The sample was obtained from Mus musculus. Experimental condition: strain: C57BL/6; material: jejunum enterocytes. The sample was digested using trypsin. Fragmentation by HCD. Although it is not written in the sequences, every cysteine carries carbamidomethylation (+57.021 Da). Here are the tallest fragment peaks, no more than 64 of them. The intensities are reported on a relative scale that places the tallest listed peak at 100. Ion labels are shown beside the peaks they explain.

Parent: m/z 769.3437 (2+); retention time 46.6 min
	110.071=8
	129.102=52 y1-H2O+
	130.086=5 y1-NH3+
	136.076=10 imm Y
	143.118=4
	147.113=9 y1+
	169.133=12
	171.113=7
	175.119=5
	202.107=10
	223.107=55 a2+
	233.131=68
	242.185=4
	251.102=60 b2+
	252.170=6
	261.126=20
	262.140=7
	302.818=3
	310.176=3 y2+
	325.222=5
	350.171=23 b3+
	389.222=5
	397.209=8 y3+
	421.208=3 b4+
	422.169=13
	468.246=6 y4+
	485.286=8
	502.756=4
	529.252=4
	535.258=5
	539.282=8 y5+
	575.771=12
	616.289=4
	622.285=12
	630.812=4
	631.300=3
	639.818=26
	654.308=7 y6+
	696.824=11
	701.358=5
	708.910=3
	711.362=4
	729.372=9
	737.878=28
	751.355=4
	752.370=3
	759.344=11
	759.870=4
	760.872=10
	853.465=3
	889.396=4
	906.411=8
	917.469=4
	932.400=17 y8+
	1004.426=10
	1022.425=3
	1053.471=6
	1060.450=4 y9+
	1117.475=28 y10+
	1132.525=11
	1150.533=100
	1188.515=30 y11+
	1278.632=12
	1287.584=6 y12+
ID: SYVAGQYDDAASYK (near certain, 99%)
Modifications: none | Elemental formula: C68H96N16O25 | Monoisotopic mass: 1536.6733 Da | Precursor mass error: -0.3 ppm | Bond coverage: 11 of 13 | From protein: Glucose-6-phosphate 1-dehydrogenase X (G6pdx, Q00612) | Protein positions: 106-119 | Taxon: Mus musculus | Observed mass: 1536.673 Da | Termini: one end was not made by the enzyme | Order taken from the database: S1-Y2, Y7-D8